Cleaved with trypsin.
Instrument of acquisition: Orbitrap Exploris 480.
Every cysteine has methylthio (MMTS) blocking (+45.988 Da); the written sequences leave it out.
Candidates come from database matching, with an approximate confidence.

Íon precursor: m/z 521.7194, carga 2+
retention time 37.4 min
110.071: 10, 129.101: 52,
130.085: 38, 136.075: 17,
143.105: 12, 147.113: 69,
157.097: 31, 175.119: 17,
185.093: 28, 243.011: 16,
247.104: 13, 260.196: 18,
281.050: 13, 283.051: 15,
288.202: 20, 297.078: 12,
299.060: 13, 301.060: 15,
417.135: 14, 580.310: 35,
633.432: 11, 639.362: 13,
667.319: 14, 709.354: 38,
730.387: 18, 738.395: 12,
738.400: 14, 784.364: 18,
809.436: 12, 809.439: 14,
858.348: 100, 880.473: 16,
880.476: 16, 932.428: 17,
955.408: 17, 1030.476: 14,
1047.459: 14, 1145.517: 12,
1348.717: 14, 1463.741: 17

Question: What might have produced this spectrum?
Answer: SPCEYELR (confidence 99%)

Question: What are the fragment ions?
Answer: y6 at 858.348 | y5 at 709.354 | y4 at 580.310 | a2 at 157.097 | b2 at 185.093 | y2 at 288.202 | immonium Y at 136.075 | y1 at 175.119 | y7 at 955.408

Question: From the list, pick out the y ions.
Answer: y1, y2, y4, y5, y6 and y7.

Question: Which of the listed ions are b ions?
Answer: b2.